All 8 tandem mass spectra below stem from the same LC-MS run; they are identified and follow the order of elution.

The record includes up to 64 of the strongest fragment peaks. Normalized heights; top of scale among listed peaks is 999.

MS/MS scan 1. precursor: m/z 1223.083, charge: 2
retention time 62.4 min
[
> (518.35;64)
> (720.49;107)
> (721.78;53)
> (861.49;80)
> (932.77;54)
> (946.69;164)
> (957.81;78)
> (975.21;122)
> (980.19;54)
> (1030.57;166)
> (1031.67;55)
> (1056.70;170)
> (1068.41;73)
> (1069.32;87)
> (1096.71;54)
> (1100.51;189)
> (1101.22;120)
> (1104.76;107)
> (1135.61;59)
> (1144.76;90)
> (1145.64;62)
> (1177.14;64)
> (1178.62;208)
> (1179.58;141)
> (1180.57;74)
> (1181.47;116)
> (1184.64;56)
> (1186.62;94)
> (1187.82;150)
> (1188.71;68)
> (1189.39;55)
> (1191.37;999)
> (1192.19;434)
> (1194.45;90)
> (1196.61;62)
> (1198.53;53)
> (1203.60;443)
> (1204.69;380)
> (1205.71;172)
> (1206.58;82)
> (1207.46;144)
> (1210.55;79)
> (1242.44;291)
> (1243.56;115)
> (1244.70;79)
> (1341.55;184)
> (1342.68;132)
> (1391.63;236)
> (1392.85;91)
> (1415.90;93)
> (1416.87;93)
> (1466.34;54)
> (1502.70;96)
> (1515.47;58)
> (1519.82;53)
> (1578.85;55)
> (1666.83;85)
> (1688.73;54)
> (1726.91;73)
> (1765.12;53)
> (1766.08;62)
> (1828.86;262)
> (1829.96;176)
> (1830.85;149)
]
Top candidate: MDLEKPNYIVPDYM[Oxidation]PVVYDK
Confidence in the match: 90%
Modified residues: oxidation on M14
Monoisotopic mass: 2444.1644 Da
Residues the ladder does not order: M1-D2, L3-K5, P6-I9, P11-D12, P15-K20
Assignments: 720.49 [y6], 1030.57 [y8], 1242.44 [y10], 1341.55 [y11], 1828.86 [y15], 1100.51 [y18(2+)], 1104.76 [b9], 1203.60 [b10], 1415.90 [b12], 1578.85 [b13], 1186.62 [b10-NH3], 1031.67 [y8 isotope], 1204.69 [b10 isotope], 1243.56 [y10 isotope], 1342.68 [y11 isotope], 1416.87 [b12 isotope], 1829.96 [y15 isotope]

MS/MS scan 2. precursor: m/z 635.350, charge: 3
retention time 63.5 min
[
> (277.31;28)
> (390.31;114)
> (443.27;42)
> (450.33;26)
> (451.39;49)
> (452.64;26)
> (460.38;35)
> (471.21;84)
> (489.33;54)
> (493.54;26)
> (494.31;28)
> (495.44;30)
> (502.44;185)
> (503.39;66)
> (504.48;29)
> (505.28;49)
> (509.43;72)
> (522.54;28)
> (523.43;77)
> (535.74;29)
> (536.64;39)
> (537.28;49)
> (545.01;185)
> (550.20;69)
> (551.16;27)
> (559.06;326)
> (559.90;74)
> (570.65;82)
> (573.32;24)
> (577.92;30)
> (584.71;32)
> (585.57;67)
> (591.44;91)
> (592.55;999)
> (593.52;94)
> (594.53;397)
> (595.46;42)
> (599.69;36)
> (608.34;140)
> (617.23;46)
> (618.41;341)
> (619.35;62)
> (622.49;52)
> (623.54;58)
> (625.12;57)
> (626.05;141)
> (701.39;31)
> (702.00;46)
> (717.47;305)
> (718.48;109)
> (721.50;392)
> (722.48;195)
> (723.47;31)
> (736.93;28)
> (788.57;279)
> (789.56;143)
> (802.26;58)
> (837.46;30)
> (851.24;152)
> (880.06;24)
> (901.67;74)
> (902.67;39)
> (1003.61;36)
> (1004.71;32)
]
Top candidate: VVHNTAVPNALAVDWIGK
Confidence in the match: 99%
Modified residues: none
Monoisotopic mass: 1903.0316 Da
Residues the ladder does not order: V1-N4, T5-A6, P8-A10, D14-I16, G17-K18
Assignments: 618.41 [y5], 717.47 [y6], 788.57 [y7], 901.67 [y8], 592.55 [y11(2+)], 450.33 [b4], 622.49 [b6], 721.50 [b7], 1003.61 [b10], 502.44 [b10(2+)], 559.06 [b11(2+)], 594.53 [b12(2+)], 851.24 [b16(2+)], 619.35 [y5 isotope], 718.48 [y6 isotope], 722.48 [b7 isotope], 789.56 [y7 isotope], 902.67 [y8 isotope]

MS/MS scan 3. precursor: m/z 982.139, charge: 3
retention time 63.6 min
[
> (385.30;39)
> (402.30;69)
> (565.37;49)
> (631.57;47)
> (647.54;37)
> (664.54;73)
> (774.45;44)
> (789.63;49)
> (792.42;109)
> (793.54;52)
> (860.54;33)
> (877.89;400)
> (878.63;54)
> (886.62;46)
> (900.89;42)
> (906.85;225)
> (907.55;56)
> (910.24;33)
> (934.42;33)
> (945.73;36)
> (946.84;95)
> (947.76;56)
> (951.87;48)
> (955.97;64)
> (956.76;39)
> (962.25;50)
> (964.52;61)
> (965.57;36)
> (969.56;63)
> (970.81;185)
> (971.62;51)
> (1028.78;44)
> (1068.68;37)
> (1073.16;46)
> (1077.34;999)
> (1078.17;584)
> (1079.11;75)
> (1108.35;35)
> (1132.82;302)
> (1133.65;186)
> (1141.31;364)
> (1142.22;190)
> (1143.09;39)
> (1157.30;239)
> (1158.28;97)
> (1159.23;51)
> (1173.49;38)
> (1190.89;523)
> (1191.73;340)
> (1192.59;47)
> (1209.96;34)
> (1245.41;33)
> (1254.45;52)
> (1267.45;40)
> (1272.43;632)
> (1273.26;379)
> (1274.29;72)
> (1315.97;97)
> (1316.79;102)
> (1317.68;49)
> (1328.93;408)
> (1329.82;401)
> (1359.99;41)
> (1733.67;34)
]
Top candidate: C[Carbamidomethyl]QLYVQPAGGLEQQYTHSSTYISWK
Confidence in the match: 90%
Modified residues: carbamidomethylation on C1
Monoisotopic mass: 2943.3861 Da
Residues the ladder does not order: C1-Q2, A8-G9, G10-E12, Q13-K25
Assignments: 964.52 [y16(2+)], 1028.78 [y18(2+)], 1077.34 [y19(2+)], 1141.31 [y20(2+)], 1190.89 [y21(2+)], 1272.43 [y22(2+)], 1328.93 [y23(2+)], 565.37 [b4], 664.54 [b5], 792.42 [b6], 1316.79 [b12], 385.30 [b3-NH3], 774.45 [b6-H2O], 793.54 [b6 isotope], 1317.68 [b12 isotope]

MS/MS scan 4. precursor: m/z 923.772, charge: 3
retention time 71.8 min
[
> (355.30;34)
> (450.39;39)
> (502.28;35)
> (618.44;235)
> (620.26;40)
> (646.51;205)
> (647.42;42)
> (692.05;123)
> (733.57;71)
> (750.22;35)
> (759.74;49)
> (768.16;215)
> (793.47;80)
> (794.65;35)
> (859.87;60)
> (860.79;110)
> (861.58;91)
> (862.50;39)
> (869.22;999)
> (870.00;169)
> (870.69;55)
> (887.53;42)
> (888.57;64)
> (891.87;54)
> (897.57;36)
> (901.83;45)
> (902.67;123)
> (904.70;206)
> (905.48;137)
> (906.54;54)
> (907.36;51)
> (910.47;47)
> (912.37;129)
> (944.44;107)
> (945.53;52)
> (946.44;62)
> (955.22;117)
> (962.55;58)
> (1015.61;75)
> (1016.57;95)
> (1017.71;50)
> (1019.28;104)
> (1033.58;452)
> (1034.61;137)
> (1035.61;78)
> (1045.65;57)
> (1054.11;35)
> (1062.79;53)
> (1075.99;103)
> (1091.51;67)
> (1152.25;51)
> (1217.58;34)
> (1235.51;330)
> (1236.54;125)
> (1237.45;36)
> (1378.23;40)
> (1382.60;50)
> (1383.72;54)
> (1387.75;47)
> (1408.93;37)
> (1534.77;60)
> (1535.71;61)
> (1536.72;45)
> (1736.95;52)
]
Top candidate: QIC[Carbamidomethyl]AFLQTAPEQFPSEEFPVSESK
Confidence in the match: 90%
Modified residues: carbamidomethylation on C3
Monoisotopic mass: 2768.3003 Da
Residues the ladder does not order: Q1-F5, P10-Q12, P14-E17, P19-V20, S21-K24
Assignments: 450.39 [y4], 646.51 [y6], 793.47 [y7], 1235.51 [y11], 618.44 [y11(2+)], 1382.60 [y12], 692.05 [y12(2+)], 1736.95 [y15], 869.22 [y15(2+)], 904.70 [y16(2+)], 955.22 [y17(2+)], 1019.28 [y18(2+)], 1075.99 [y19(2+)], 620.26 [b5], 733.57 [b6], 962.55 [b8], 1033.58 [b9], 1387.75 [b12], 1534.77 [b13], 768.16 [b13(2+)], 1062.79 [b18(2+)], 1217.58 [y11-H2O], 944.44 [b8-H2O], 1015.61 [b9-H2O], 1016.57 [b9-NH3], 647.42 [y6 isotope], 794.65 [y7 isotope], 1017.71 [b9-NH3 isotope], 1034.61 [b9 isotope], 1236.54 [y11 isotope], 1383.72 [y12 isotope], 1535.71 [b13 isotope]

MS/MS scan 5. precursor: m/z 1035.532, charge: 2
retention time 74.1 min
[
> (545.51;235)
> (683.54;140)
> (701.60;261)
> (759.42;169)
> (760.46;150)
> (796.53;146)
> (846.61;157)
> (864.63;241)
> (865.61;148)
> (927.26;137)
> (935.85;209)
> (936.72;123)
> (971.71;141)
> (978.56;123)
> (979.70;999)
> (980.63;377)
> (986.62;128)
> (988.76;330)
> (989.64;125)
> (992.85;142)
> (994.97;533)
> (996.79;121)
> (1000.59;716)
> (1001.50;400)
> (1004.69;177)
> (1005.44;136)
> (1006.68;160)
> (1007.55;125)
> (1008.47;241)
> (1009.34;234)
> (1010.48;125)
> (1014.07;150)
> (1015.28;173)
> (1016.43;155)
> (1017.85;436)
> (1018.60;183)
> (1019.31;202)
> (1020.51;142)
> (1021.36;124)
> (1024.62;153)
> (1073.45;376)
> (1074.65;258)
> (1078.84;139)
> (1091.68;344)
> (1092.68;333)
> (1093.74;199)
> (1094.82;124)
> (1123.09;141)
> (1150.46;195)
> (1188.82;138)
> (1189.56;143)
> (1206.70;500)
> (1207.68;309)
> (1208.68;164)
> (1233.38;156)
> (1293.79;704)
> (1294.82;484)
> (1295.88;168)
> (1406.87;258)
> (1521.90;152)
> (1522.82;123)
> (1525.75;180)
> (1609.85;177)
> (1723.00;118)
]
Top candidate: EAFNSDLSNIDYGVTILAK
Confidence in the match: 90%
Modified residues: none
Monoisotopic mass: 2069.0317 Da
Residues the ladder does not order: E1-A2, N4-S5, S8-N9, G13-V14, T15-K19
Assignments: 545.51 [y5], 701.60 [y7], 864.63 [y8], 979.70 [y9], 1293.79 [y12], 1406.87 [y13], 1521.90 [y14], 1723.00 [y16], 935.85 [y17(2+)], 978.56 [b9], 1091.68 [b10], 1525.75 [b14], 683.54 [y7-H2O], 1188.82 [y11-H2O], 759.42 [b7-H2O], 1189.56 [b11-NH3], 1609.85 [b15-NH3], 846.61 [y8-H2O or b8-H2O], 1206.70 [y11 or b11], 865.61 [y8 isotope], 980.63 [y9 isotope], 1294.82 [y12 isotope], 1522.82 [y14 isotope]

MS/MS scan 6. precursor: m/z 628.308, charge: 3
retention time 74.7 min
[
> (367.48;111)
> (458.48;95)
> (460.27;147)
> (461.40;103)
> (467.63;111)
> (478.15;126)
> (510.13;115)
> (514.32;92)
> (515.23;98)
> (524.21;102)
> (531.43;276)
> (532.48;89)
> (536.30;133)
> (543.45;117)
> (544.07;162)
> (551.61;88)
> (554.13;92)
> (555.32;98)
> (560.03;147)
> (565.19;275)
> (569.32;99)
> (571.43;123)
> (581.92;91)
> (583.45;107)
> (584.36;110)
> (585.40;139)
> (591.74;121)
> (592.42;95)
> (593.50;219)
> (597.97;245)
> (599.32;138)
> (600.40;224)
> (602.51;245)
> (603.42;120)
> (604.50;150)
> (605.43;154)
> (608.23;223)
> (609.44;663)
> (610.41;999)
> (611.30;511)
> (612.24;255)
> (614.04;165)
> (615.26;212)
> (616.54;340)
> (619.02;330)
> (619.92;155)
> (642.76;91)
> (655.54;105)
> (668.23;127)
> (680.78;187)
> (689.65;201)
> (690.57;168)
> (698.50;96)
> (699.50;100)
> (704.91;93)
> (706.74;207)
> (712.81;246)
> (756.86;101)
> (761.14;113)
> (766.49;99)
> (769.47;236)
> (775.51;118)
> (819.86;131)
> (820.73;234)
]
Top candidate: YNEVMQALNMSAALTAR
Confidence in the match: 99%
Modified residues: none
Monoisotopic mass: 1881.9077 Da
Residues the ladder does not order: Y1-Q6, A7-N9, A13-R17
Assignments: 531.43 [y5], 602.51 [y6], 820.73 [y8], 560.03 [y11(2+)], 597.97 [b10(2+)], 609.44 [a5], 689.65 [y7 or y13(2+)], 603.42 [y6 isotope]

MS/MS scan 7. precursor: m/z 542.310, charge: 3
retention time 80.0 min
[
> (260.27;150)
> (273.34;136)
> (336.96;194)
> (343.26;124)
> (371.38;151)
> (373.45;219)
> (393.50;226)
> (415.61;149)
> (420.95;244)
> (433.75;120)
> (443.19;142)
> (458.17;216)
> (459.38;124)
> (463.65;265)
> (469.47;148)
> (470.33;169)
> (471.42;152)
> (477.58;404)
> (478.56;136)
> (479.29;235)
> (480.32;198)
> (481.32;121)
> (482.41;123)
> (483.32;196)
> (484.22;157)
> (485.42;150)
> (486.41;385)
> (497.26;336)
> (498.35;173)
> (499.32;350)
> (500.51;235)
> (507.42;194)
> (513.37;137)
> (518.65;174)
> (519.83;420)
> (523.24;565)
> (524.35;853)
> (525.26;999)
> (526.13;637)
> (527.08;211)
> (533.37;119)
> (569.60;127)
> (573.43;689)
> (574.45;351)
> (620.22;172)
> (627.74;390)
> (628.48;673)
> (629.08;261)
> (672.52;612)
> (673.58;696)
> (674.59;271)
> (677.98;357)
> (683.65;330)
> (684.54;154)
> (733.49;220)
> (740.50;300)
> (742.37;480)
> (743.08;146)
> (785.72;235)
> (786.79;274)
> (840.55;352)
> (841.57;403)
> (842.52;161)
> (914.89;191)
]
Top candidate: AAEVPNEELVSLLLK
Confidence in the match: 99%
Modified residues: none
Monoisotopic mass: 1623.9083 Da
Residues the ladder does not order: E3-V4, P5-E7, L14-K15
Assignments: 260.27 [y2], 373.45 [y3], 486.41 [y4], 573.43 [y5], 672.52 [y6], 336.96 [y6(2+)], 785.72 [y7], 393.50 [y7(2+)], 458.17 [y8(2+)], 627.74 [y11(2+)], 742.37 [y13(2+)], 371.38 [b4], 840.55 [b8], 420.95 [b8(2+)], 477.58 [b9(2+)], 683.65 [b13(2+)], 574.45 [y5 isotope]

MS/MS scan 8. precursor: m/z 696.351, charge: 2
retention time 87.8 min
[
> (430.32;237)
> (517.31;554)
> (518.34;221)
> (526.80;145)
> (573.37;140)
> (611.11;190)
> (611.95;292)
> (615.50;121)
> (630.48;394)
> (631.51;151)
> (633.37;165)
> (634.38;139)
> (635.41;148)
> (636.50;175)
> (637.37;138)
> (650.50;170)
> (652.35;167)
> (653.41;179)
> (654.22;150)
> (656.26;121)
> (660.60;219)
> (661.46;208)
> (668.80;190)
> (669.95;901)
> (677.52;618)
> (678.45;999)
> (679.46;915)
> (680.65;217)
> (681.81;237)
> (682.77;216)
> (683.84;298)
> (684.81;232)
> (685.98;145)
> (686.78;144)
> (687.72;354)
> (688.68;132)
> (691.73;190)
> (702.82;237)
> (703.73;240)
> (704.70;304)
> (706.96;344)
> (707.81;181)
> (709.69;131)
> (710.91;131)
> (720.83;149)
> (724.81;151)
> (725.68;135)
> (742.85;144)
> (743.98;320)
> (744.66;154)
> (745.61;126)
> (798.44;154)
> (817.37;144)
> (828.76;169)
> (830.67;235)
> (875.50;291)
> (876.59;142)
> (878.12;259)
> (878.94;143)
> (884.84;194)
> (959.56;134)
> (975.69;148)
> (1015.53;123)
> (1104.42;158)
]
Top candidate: DMWESLLSAAIR
Confidence in the match: 99%
Modified residues: none
Monoisotopic mass: 1390.6915 Da
Residues the ladder does not order: D1-M2, S5-L6, A9-R12
Assignments: 430.32 [y4], 517.31 [y5], 630.48 [y6], 830.67 [y8], 959.56 [y9], 573.37 [y10(2+)], 875.50 [b7], 1015.53 [b9-H2O], 687.72 [p-H2O(2+)], 518.34 [y5 isotope], 631.51 [y6 isotope], 876.59 [b7 isotope]

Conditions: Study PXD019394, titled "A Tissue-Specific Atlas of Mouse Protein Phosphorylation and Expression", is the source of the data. Sample from Mus musculus. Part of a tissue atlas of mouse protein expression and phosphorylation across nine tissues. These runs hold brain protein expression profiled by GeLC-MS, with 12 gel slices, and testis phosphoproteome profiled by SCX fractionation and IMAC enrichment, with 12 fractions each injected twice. Recorded for this sample: run type: fraction series; material: brain; extract: whole proteome, in-gel tryptic digest; fraction: 1. Digested with trypsin. Acquired on LTQ Orbitrap with CID. Fragment tolerance: 0.5 m/z.